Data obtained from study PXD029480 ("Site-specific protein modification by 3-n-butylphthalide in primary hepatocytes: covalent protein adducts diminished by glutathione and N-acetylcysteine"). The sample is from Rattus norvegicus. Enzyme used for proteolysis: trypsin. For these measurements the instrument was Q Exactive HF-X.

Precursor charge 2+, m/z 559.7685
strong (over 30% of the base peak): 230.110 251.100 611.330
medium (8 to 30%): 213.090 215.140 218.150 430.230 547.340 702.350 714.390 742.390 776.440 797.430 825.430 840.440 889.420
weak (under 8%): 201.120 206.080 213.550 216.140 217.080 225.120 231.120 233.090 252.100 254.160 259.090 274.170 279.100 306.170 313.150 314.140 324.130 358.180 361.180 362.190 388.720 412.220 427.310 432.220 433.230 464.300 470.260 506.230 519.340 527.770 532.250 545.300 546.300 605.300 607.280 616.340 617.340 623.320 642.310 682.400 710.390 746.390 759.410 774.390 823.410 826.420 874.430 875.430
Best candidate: DYPRPIM(ox)PN - 95%
Mods: oxidation on M7; Intensity explained: 57%; Backbone bonds with an ion: 4 of 8; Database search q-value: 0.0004; Neutral mass: 1117.522 Da; Specificity: one end was not made by the enzyme; Order taken from the database: D1-Y2, P3-R4, P5-I6, P8-N9
Assigned peaks: y_2 = 230.110, y_7 = 840.440, b_2 = 279.100, b_4 = 532.250, b_6 = 742.390, b_7 = 889.420, y_2-NH3 = 213.090, y_3-CH4SO = 313.150, y_7-CH4SO = 776.440, y_7-NH3 = 823.410, b_7-CH4SO = 825.430, a_2 = 251.100, a_6 = 714.390, precursor-CH4SO 2+ = 527.770, int PR = 254.160, int PIM(ox) = 358.180, int PRPI = 464.300, int PRPIM(ox) = 611.330